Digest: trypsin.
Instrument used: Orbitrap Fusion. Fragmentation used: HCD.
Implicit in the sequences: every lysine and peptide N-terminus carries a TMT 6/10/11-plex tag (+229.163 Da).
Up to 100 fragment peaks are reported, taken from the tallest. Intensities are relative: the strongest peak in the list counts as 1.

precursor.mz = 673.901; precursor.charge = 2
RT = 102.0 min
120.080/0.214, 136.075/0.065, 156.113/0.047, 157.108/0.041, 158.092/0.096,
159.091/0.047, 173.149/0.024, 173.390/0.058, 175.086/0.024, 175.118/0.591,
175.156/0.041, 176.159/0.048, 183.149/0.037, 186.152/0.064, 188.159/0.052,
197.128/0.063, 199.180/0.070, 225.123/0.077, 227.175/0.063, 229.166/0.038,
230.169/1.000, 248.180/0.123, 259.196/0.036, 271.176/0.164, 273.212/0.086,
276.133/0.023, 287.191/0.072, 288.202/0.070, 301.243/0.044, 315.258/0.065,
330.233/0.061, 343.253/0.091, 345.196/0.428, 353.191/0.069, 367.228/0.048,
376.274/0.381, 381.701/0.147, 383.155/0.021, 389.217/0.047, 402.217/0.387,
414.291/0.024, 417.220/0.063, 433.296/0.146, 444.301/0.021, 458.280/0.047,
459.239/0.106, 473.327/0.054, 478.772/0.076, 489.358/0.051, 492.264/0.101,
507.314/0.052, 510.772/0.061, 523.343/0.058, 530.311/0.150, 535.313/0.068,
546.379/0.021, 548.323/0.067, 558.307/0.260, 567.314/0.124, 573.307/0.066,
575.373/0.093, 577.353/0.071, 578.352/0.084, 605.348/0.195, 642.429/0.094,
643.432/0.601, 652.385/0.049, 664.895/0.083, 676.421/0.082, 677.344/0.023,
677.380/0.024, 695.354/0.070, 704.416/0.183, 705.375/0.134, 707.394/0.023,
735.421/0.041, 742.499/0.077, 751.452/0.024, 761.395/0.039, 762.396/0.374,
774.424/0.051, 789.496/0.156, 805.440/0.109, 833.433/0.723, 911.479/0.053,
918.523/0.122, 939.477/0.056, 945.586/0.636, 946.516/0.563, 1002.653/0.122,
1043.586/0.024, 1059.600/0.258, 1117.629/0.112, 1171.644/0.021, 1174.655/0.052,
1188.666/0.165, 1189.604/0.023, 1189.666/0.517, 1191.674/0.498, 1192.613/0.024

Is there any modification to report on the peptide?
The answer is no.

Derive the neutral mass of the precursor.
With 1.00728 as the proton mass, (m/z − 1.00728) × 2 = 1345.787 Da.

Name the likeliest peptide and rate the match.
GDGVFGALIIR
P(correct): 0.99
Also possible: n/a

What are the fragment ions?
120.080 is immonium F, 157.108 is y1-H2O, 158.092 is y1-NH3, 175.118 is y1, 230.169 is whole tag, 259.196 is a1, 271.176 is y2-NH3, 276.133 is FGA internal, 287.191 is b1, 288.202 is y2, 389.217 is FGAL internal, 402.217 is b2, 459.239 is b3, 530.311 is a4, 558.307 is b4, 642.429 is y6, 664.895 is precursor-H2O++, 677.380 is a5, 705.375 is b5, 762.396 is b6, 789.496 is y7, 805.440 is a7, 833.433 is b7, 918.523 is a8, 945.586 is y9, 946.516 is b8, 1043.586 is y10-NH3, 1059.600 is b9

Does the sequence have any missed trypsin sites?
No, none.